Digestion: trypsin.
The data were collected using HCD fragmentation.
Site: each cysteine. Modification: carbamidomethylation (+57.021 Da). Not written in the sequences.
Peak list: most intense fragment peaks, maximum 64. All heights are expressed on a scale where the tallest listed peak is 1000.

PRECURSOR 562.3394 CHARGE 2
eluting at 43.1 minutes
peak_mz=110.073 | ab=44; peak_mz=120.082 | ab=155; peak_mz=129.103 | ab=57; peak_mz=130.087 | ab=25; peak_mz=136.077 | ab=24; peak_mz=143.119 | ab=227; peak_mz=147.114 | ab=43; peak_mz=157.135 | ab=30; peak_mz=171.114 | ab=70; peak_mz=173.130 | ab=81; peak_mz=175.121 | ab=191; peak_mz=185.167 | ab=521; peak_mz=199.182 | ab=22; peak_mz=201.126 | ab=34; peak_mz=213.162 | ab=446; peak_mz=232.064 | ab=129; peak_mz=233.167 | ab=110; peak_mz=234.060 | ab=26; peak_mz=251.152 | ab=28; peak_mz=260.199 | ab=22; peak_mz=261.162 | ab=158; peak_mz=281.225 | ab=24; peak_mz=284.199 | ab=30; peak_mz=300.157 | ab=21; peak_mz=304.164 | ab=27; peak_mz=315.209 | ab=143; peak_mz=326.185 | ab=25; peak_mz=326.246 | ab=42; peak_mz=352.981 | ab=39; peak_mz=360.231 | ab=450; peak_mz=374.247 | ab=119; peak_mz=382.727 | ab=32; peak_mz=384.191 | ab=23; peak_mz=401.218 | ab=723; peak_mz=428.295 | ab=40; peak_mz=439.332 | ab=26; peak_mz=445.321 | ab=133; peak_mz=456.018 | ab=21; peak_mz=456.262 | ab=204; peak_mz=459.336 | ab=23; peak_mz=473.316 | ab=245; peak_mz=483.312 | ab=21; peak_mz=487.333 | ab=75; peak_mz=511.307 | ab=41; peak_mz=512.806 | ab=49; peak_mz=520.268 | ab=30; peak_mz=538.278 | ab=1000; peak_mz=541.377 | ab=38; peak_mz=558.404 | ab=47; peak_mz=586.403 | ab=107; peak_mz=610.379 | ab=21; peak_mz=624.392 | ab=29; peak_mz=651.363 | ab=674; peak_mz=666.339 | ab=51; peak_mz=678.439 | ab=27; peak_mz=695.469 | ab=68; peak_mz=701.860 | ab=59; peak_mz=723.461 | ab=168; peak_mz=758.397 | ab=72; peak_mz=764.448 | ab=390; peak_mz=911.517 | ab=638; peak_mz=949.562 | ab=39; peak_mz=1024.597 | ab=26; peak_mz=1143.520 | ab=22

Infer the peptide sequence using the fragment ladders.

The 2+ precursor ion, m/z 562.3394, has neutral mass 1122.664 Da.

From the C-terminus, the y series, with water plus one proton (19.018) as its origin:
y1 175.121: +156.103 = R
y2 304.164: +129.043 = E
y3 401.218: +97.054 = P
y4 538.278: +137.060 = H
y5 651.363: +113.085 = L/I
y6 764.448: +113.085 = L/I
y7 911.517: +147.069 = F
y8 1024.597: +113.080 = L/I
Gap from the last y ion to MH+: 99.07 = V

The b series is read from the N-terminus and starts from a proton (1.007):
b2 213.162: +212.155 = perhaps L/I + V (order unknown)
b3 360.231: +147.069 = F
b4 473.316: +113.085 = L/I
b5 586.403: +113.087 = L/I
b6 723.461: +137.058 = H
b8 949.562: +226.101 = perhaps E + P (order unknown)
From the end of the b ladder to the whole peptide (MH+, less water): 156.10 = R

So the match is VLFLLHPER, and its mass works out to 1122.655 Da. Caveat: nothing in these steps tells L from I.

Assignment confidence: secure, 99%
Matched peaks:
175.121 → y1
304.164 → y2
401.218 → y3
538.278 → y4
651.363 → y5
326.185 → y5^2
764.448 → y6
382.727 → y6^2
911.517 → y7
456.262 → y7^2
1024.597 → y8
512.806 → y8^2
213.162 → b2
360.231 → b3
473.316 → b4
586.403 → b5
723.461 → b6
949.562 → b8
384.191 → y3-NH3
520.268 → y4-H2O
185.167 → a2
445.321 → a4
558.404 → a5
695.469 → a6
233.167 → int. LF-CO
251.152 → int. LH
261.162 → int. LF
374.247 → int. LFL
487.333 → int. LFLL
511.307 → int. FLLH
110.073 → immonium H
120.082 → immonium F